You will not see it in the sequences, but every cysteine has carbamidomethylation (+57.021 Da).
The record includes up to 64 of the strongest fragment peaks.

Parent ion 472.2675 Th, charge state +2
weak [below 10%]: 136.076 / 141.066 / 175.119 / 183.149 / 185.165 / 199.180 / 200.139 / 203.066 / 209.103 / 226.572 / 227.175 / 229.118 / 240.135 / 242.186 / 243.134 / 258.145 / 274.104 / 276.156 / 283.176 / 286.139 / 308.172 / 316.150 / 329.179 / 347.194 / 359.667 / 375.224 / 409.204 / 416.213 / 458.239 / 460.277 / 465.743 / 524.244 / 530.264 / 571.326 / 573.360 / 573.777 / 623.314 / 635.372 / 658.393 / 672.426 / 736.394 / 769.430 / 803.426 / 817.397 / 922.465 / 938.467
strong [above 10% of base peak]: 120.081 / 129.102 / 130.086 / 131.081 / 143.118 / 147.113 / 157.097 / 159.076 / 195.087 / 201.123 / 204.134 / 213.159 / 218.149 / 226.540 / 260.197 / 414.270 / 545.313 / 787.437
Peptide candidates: {"GVELMPLGK": "confident"}
Precursor error: -0.4 ppm | Intensity explained: 39% | Bonds covered: 6 of 8 | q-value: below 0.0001 | Taxon: Fervidobacterium pennivorans | Specificity: one end was not made by the enzyme | Residues the ladder does not order: G1-V2, P6-L7
Ion assignments:
- a2, 129.102
- y1-NH3, 130.086
- y1, 147.113
- b2, 157.097
- y2, 204.134
- a3, 258.145
- b3, 286.139
- y4, 414.270
- b5, 530.264
- y5, 545.313
- y6, 658.393
- y7-H2O, 769.430
- y7, 787.437

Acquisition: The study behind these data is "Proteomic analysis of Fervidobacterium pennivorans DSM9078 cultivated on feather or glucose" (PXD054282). The sample is from Fervidobacterium pennivorans DSM 9078. Proteins were extracted by bead-beating, briefly run into SDS-PAGE as a single band, alkylated and digested with trypsin. Peptides were analysed on an Orbitrap Exploris 480 in data-dependent mode and quantified by spectral counting. Conditions of this sample: strain: DSM 9078; genome: CP003260. Proteolysis: trypsin. MS instrument: Orbitrap Exploris 480.